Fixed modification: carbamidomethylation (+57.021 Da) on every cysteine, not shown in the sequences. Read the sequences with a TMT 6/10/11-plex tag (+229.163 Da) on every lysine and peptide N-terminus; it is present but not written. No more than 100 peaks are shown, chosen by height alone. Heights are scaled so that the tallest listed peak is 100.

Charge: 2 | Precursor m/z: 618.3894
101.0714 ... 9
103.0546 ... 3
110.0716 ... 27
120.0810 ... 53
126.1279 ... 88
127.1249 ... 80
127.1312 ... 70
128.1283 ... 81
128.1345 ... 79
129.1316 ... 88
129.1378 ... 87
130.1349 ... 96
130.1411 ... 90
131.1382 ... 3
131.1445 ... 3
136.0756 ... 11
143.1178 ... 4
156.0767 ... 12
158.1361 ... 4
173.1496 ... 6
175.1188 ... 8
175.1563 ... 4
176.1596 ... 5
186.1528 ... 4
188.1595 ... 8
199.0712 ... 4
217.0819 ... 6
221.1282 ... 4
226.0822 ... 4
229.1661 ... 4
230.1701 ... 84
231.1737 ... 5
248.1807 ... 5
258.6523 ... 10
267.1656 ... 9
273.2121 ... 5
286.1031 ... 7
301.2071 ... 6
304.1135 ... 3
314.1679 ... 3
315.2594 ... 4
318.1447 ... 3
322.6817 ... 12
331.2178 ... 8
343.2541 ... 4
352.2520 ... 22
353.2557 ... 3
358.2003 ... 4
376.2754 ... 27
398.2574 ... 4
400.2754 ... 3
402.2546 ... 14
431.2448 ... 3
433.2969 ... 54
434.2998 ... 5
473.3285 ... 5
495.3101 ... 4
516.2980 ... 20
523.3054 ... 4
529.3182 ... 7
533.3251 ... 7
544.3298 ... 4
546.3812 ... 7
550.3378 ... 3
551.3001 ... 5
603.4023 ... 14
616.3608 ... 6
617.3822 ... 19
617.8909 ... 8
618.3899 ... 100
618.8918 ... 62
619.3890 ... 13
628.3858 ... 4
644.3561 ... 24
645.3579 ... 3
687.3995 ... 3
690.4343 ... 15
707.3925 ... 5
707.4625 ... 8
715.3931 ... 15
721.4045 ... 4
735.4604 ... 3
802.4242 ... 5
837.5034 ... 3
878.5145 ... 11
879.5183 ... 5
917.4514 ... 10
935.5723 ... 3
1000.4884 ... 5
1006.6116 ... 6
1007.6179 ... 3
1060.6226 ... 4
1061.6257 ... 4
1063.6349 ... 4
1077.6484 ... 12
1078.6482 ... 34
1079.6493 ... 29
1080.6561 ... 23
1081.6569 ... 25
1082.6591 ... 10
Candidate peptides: unknown

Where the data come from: Organism of origin: Homo sapiens. The sample: run type: fraction series; material: corneal stroma tissue (surgical lenticule); clinical group: myopia; tmt channels: low myopia (3 pools) and high myopia (3 pools); fraction: fraction 8. Enzyme used for proteolysis: trypsin. Instrument: Q Exactive (fragmentation by HCD).